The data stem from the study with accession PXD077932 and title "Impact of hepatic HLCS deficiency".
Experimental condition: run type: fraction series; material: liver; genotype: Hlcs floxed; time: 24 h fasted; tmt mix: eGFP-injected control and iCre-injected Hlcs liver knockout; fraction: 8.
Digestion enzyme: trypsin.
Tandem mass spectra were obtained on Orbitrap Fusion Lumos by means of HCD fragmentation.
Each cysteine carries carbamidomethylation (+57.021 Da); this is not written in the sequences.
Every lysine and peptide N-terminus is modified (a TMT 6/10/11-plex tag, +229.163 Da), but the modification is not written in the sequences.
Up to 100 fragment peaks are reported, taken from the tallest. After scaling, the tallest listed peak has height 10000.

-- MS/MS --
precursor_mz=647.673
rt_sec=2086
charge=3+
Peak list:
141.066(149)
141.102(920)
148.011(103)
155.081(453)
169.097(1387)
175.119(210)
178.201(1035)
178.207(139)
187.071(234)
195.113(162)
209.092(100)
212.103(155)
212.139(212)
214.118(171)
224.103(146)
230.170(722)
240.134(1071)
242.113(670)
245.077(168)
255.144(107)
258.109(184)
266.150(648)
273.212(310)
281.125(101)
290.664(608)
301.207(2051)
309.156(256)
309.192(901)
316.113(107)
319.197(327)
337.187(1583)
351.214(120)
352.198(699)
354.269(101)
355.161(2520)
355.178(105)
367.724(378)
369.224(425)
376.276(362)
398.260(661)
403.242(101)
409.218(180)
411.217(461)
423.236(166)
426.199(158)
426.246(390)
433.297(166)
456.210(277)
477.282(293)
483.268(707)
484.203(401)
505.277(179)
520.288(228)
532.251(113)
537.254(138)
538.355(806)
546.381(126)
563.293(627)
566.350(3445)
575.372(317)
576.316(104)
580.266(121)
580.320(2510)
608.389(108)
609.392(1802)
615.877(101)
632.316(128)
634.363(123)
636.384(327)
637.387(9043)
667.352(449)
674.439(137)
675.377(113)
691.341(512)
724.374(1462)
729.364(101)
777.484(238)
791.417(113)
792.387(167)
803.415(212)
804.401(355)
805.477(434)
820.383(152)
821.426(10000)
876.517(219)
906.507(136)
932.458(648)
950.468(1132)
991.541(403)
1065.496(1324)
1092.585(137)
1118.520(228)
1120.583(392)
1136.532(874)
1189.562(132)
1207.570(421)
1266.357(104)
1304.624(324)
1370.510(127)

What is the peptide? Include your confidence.
APPAAPAADEPGSPGGPPR
Confidence in the match: very high

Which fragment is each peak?
821.426 is y9+ | 637.387 is b5+ | 566.350 is b4+ | 355.161 is int PAAD | 580.320 is y6+ | 301.207 is b1+ | 609.392 is a5+ | 337.187 is int PPAA | 724.374 is y8+ | 169.097 is int PA | 1065.496 is y11+ | 950.468 is y10+ | 240.134 is int PAA | 141.102 is int PA-CO | 1136.532 is y12+ | 538.355 is a4+ | 230.170 is intact tag | 483.268 is y5+ | 352.198 is y3-NH3+ | 242.113 is int PGS | 398.260 is b2+ | 266.150 is int PPA | 932.458 is y10-H2O+ | 563.293 is y6-NH3+ | 290.664 is y6++ | 411.217 is y9++ | 155.081 is int PG | 667.352 is y7+ | 805.477 is b7+ | 369.224 is y3+ | 1207.570 is y13+ | 991.541 is b9+ | 484.203 is int PAADE | 1120.583 is b10+ | 426.246 is y4+ | 804.401 is y9-NH3+ | 1304.624 is y14+ | 273.212 is a1+ | 309.156 is int PGGP | 777.484 is a7+ | 187.071 is int AD | 1118.520 is y12-H2O+ | 876.517 is b8+ | 803.415 is y9-H2O+ | 175.119 is y1+ | 258.109 is int AAD | 409.218 is y4-NH3+ | 505.277 is int PPAAPA | 245.077 is int DE | 195.113 is int PP | 212.103 is int PGG | 224.103 is int PGS-H2O | 1092.585 is a10+ | 1189.562 is y13-H2O+ | 351.214 is y3-H2O+ | 255.144 is y2-NH3+ | 316.113 is int ADE

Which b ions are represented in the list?
b1, b2, b4, b5, b7, b8, b9 and b10.

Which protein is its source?
Isoform 2 of NHS-like protein 3 (Nhsl3, A2A7S8-2), residues 5 to 23.